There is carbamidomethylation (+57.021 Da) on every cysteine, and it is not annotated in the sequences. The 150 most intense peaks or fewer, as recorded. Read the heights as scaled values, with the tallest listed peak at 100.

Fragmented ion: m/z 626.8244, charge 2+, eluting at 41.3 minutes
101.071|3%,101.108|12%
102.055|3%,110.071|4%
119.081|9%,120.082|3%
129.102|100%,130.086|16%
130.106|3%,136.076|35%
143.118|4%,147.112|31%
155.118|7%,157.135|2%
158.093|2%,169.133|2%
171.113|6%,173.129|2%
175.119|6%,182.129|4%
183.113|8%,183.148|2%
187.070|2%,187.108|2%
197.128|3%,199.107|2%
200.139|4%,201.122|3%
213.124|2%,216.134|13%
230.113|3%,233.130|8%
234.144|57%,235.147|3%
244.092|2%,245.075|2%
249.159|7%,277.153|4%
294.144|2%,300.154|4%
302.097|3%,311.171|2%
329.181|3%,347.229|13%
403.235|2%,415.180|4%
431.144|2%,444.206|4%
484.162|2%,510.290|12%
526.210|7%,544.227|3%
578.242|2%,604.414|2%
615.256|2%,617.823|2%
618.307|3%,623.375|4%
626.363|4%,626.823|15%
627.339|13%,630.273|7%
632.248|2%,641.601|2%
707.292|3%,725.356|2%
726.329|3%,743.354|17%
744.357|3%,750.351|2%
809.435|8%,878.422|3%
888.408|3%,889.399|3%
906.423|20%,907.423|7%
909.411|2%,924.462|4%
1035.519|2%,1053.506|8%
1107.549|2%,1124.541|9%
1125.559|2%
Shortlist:
#1 KAEDGELYISK: 0.99
PTMs: none; Formula: C55H89N13O20; Monoisotopic mass: 1251.6347 Da; Precursor error: -0.3 ppm; Bonds covered: 9 of 10; Precursor neutral mass: 1251.634 Da; Order not shown by the fragments: G5-E6
Peak annotations:
129.102 → y1-H2O
234.144 → y2
136.076 → Imm-Y
147.112 → y1
906.423 → b8
743.354 → b7
130.086 → y1-NH3
626.823 → prec²⁺
347.229 → y3
216.134 → y2-H2O
510.290 → y4
101.108 → a1
1124.541 → y10
809.435 → y7
183.113 → b2-NH3
1053.506 → y9
907.423 → b8 iso1
630.273 → b6
249.159 → internal-LY-CO
623.375 → y5
182.129 → b2-H2O
924.462 → y8
300.154 → internal-GEL
415.180 → internal-DGEL
444.206 → b4
277.153 → internal-LY
200.139 → b2
888.408 → b8-H2O
744.357 → b7 iso1
201.122 → internal-IS
618.307 → prec-NH3²⁺
130.106 → y1-H2O iso1
329.181 → b3
235.147 → y2 iso1
102.055 → Imm-E
302.097 → internal-EDG
889.399 → b8-NH3
726.329 → b7-NH3
878.422 → a8
173.129 → internal-IS-CO
245.075 → internal-ED
431.144 → internal-EDGE
311.171 → b3-H2O
1125.559 → y10 iso1
187.070 → internal-GE
617.823 → prec-H2O²⁺

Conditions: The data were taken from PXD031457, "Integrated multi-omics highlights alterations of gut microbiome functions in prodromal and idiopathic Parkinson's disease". Multi-omics study (metagenomics, metatranscriptomics, metabolomics and metaproteomics) of fecal microbiomes from people with Parkinson's disease, people with idiopathic REM sleep behaviour disorder (a prodrome of Parkinson's disease) and healthy controls. These runs are label-free metaproteomics of stool samples, aimed at functional differences of the gut microbiome between the groups. Recorded for this sample: organism: human gut metagenome; material: feces. Digestion: trypsin. Spectrometer: Q Exactive HF.